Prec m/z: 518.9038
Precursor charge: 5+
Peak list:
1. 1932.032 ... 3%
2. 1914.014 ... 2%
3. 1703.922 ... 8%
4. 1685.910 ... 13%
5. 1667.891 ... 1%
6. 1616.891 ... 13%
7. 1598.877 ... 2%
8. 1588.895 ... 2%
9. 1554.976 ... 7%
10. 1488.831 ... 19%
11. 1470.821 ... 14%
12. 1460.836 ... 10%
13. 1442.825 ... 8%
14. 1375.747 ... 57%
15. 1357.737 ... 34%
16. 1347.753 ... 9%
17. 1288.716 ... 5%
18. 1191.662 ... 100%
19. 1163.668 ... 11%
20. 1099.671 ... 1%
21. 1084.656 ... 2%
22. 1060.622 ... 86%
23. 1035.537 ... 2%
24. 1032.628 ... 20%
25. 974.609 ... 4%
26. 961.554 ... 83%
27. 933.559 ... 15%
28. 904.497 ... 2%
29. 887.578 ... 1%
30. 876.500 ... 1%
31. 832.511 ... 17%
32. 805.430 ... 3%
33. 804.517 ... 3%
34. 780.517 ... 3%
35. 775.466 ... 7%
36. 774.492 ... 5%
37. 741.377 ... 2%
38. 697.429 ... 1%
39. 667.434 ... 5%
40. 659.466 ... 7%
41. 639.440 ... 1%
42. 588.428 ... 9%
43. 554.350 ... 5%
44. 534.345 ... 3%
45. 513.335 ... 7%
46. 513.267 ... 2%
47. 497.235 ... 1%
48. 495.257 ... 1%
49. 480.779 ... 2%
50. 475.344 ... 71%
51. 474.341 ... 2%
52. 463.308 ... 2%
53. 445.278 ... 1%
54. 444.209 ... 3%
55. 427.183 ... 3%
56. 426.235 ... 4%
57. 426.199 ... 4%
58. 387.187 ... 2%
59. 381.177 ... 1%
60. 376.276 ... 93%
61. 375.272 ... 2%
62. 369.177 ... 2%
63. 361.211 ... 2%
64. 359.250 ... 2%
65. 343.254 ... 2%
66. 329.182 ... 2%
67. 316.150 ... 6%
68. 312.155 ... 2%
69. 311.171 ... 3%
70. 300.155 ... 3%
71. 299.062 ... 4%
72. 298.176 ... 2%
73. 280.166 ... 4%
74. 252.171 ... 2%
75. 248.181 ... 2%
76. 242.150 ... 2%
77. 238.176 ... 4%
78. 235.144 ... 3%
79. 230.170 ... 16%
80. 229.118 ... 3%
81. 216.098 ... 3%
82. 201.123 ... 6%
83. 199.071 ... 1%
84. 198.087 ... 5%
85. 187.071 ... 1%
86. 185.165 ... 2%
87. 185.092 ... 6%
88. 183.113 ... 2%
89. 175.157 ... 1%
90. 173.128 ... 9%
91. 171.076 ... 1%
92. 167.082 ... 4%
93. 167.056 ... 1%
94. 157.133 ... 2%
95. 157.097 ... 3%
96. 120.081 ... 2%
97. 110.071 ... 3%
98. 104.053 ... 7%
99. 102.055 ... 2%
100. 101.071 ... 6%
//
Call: [+229.1629]-MNK[+229.1629]EVMPSIQSLDALVK[+229.1629] 99%
Modified residues: a TMT 6/10/11-plex tag on the N-terminus, a TMT 6/10/11-plex tag on K3 and a TMT 6/10/11-plex tag on K17
Elemental formula: C106[13C]12H203N24[15N]3O32S2
Calculated monoisotopic mass: 2589.4843 Da
Error: -0.6 ppm
Bonds covered: 15 of 16
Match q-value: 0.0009
Source protein: Gastrokine-1 (GKN1, Q9NS71)
Order taken from the database: N2-K3
Fragment ions:
1191.662 → b6+
376.276 → y1+
1060.622 → b5+
961.554 → b4+
475.344 → y2+
1375.747 → b8+
1357.737 → b8-H2O+
1032.628 → a5+
1488.831 → b9+
832.511 → b3+
230.170 → whole tag
933.559 → a4+
1470.821 → b9-H2O+
1685.910 → b11-H2O+
1616.891 → b10+
1163.668 → a6+
1460.836 → a9+
1347.753 → a8+
588.428 → y3+
173.128 → internal-SI-CO
1703.922 → b11+
104.053 → immonium M
659.466 → y4+
316.150 → internal-SLD
185.092 → internal-PS
201.123 → internal-SI
101.071 → immonium Q
198.087 → internal-QS-H2O
1288.716 → b7+
774.492 → y5+
167.082 → internal-PS-H2O
426.235 → internal-PSIQ
974.609 → y7+
238.176 → y2++
280.166 → internal-PSI-H2O
311.171 → internal-SIQ-H2O
216.098 → internal-QS
157.097 → internal-PS-CO
229.118 → internal-EV
300.155 → internal-LDA
1932.032 → b13+
804.517 → a3+
444.209 → internal-QSLD
242.150 → internal-IQ
1598.877 → b10-H2O+
102.055 → immonium E
298.176 → internal-PSI
361.211 → b1+
329.182 → internal-SIQ
1084.656 → y8-H2O+
183.113 → internal-SI-H2O
513.267 → internal-PSIQS
387.187 → internal-SLDA
359.250 → y1-NH3+
1588.895 → a10+
1914.014 → b13-H2O+
887.578 → y6+
187.071 → internal-DA

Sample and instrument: Organism: Homo sapiens. The sample: material: esophageal biopsy; multiplexed: Barrett's esophagus, paired adjacent normal and non-Barrett's control biopsies. Proteins were subjected to digestion with trypsin. Spectrometer: Q Exactive HF-X. Where isotope peaks gave a fragment's charge, it was converted to its singly charged m/z.